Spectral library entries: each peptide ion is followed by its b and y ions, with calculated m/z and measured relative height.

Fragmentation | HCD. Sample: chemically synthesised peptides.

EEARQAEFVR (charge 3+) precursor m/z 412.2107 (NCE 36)
175.1190 100 (y1)
274.1874 30 (y2)
421.2558 68 (y3)
453.2512 7 (y7^2)
488.7698 27 (y8^2)
550.2984 37 (y4)
553.2911 6 (y9^2)
621.3355 16 (y5)
685.3264 5 (b6)
749.3940 10 (y6)

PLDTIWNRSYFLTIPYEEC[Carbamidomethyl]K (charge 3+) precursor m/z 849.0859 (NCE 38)
147.1128 14 (y1)
211.1441 26 (b2)
307.1435 55 (y2)
326.1711 36 (b3)
413.1760 8 (y6^2)
427.2187 16 (b4)
436.1860 18 (y3)
498.7667 2 (b8^2)
540.3028 4 (b5)
542.2827 8 (b9^2)
565.2286 22 (y4)
623.8144 4 (b10^2)
728.2920 14 (y5)
825.3447 100 (y6)
938.4288 8 (y7)
996.5261 4 (b8)
1039.4764 4 (y8)
1083.5582 4 (b9)
1110.5433 2 (y17^2)
1246.6215 6 (b10)
1393.6899 4 (b11)

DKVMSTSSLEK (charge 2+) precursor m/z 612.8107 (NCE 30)
147.1128 9 (y1)
244.1292 46 (b2)
276.1554 7 (y2)
343.1976 41 (b3)
389.2395 5 (y3)
474.2381 9 (b4)
475.2366 1 (b9^2)
476.2715 5 (y4)
555.2972 17 (y10^2)
561.2701 2 (b5)
563.3035 7 (y5)
664.3512 12 (y6)
751.3832 42 (y7)
836.3818 2 (b8)
882.4237 100 (y8)
949.4659 2 (b9)
981.4921 67 (y9)
1078.5085 3 (b10)

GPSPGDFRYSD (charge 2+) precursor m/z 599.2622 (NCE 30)
134.0448 1 (y1)
155.0815 30 (b2)
221.0768 2 (y2)
242.1135 31 (b3)
478.7090 100 (y8^2)
522.2251 8 (y9^2)
532.7434 1 (b10^2)
540.2413 3 (y4)
570.7515 2 (y10^2)
687.3097 21 (y5)
802.3366 9 (y6)
859.3581 18 (y7)
956.4108 60 (y8)
1043.4429 26 (y9)

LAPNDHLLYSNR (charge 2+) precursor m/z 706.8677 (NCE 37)
175.1190 15 (y1)
185.1284 6 (b2)
289.1619 5 (y2)
376.1939 22 (y3)
451.7458 18 (y7^2)
509.2592 7 (y8^2)
539.2573 55 (y4)
566.2807 19 (y9^2)
614.8071 69 (y10^2)
648.3100 5 (b6)
650.3256 14 (y11^2)
652.3413 100 (y5)
761.3940 4 (b7)
765.4254 72 (y6)
902.4843 52 (y7)
1017.5112 23 (y8)
1131.5542 20 (y9)
1228.6069 20 (y10)

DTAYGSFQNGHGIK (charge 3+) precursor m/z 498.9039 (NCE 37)
147.1128 67 (y1)
217.0819 73 (b2)
260.1969 18 (y2)
288.1190 12 (b3)
317.2183 70 (y3)
450.7379 24 (y8^2)
454.2773 39 (y4)
494.2540 15 (y9^2)
511.2987 64 (y5)
522.7647 24 (y10^2)
604.2964 9 (y11^2)
625.3416 100 (y6)
753.4002 52 (y7)
900.4686 42 (y8)
987.5007 27 (y9)
1044.5221 70 (y10)